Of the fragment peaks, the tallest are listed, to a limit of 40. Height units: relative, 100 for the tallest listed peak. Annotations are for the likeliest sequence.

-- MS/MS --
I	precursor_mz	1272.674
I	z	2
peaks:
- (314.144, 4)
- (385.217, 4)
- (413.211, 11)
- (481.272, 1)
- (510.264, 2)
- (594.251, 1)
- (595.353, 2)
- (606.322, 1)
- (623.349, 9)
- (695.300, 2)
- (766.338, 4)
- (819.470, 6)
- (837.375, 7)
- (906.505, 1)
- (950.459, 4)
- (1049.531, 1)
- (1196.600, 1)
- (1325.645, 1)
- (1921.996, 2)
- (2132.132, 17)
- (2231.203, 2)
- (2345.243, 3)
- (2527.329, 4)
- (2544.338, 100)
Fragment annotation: y5 at 594.251, y6 +T at 695.300, y7 +A at 766.338, y8 +A at 837.375, y9 +I at 950.459, y10 +V at 1049.531, y11 +F at 1196.600, y12 +E at 1325.645, y18 at 1921.996, y20 +PL at 2132.132, y21 +V at 2231.203, y22 +N at 2345.243, b3 +AQN at 314.144, b4 +V at 413.211, b5 +P at 510.264, b6 +L at 623.349, b8 +PV at 819.470, b9 +S at 906.505, b6-NH3 at 606.322, a4 at 385.217, a6 at 595.353, prec at 2544.338
Top candidate: AQNVPLPVSTLVEFVIAATDC(cam)TAK - 0.99
Cleavages seen: 15 of 23
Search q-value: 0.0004
From protein: Alpha-2-HS-glycoprotein (Ahsg, P29699)
Residues: 188-211
Taxon: Mus musculus
Observed mass: 2543.333 Da

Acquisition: The sample was sourced from Mus musculus. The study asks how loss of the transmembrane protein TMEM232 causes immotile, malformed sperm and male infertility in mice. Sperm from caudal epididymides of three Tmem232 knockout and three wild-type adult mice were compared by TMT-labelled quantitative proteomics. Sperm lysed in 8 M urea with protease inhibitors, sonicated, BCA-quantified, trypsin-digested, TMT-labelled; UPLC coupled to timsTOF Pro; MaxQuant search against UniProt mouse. Sample details: material: sperm from caudal epididymis; time: 8 weeks old; multiplexed genotypes: Tmem232 knockout and wild type. Peptides were produced with trypsin as the protease. Run on timsTOF Pro. Fragments with a clear isotope pattern were recalculated as singly charged ions.